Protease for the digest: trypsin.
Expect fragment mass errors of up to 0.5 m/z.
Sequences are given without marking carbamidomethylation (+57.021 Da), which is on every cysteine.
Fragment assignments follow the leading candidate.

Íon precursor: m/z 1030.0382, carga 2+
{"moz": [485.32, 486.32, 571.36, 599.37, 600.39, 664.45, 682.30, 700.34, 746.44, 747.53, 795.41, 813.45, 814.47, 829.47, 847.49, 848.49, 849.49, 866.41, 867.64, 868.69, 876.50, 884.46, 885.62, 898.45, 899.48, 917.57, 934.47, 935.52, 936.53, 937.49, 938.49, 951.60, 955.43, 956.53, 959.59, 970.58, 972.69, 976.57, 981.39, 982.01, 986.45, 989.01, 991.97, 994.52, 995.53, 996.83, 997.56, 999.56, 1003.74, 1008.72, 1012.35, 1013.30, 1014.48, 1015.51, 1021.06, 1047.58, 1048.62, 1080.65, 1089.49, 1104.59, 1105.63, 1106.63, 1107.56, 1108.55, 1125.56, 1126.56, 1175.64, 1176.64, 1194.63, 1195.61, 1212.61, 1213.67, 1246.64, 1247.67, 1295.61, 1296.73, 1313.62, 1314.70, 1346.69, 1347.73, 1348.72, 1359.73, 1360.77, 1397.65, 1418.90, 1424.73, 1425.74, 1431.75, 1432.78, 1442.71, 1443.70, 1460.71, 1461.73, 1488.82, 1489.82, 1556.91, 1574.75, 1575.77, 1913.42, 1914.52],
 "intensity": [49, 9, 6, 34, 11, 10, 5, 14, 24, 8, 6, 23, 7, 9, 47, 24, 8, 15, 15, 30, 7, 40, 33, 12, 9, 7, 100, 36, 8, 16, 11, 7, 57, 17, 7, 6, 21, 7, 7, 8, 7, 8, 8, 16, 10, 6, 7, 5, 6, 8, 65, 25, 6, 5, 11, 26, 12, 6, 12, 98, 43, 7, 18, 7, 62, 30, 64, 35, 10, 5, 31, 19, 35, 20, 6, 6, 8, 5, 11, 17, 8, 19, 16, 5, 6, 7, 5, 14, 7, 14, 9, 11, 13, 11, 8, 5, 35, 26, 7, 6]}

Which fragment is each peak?
485.32: y4 | 599.37: y5 +N | 746.44: y6 +F | 847.49: y7 +T | 934.47: y8 +S | 1047.58: y9 +L | 1104.59: y10 +G | 1175.64: y11 +A | 1246.64: y12 +A | 1359.73: y13 +L | 1488.82: y14 +E | 986.45: y19^2 | 571.36: b6 | 700.34: b7 +E | 813.45: b8 +L | 884.46: b9 +A | 955.43: b10 +A | 1012.35: b11 +G | 1125.56: b12 +L | 1212.61: b13 +S | 1313.62: b14 +T | 1460.71: b15 +F | 1574.75: b16 +N | 829.47: y7-18 | 917.57: y8-17 | 876.50: y17-18^2 | 682.30: b7-18 | 795.41: b8-18 | 866.41: b9-18 | 937.49: b10-18 | 994.52: b11-18 | 1107.56: b12-18 | 1194.63: b13-18 | 1295.61: b14-18 | 1442.71: b15-18 | 1021.06: p-18^2 | 486.32: y4+i | 600.39: y5+i | 747.53: y6+i | 814.47: b8+i | 848.49: y7+i | 935.52: y8+i | 938.49: b10-18+i | 956.53: b10+i | 995.53: b11-18+i | 1013.30: b11+i | 1048.62: y9+i | 1105.63: y10+i | 1126.56: b12+i | 1176.64: y11+i | 1213.67: b13+i | 1247.67: y12+i | 1296.73: b14-18+i | 1314.70: b14+i | 1360.77: y13+i | 1443.70: b15-18+i | 1461.73: b15+i | 1489.82: y14+i | 1575.77: b16+i

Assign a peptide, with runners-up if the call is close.
SSDPALELAAGLSTFNPQLK
Certainty: 0.99

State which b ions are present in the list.
b6, b7, b8, b9, b10, b11, b12, b13, b14, b15 and b16.

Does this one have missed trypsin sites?
Missed sites: 0.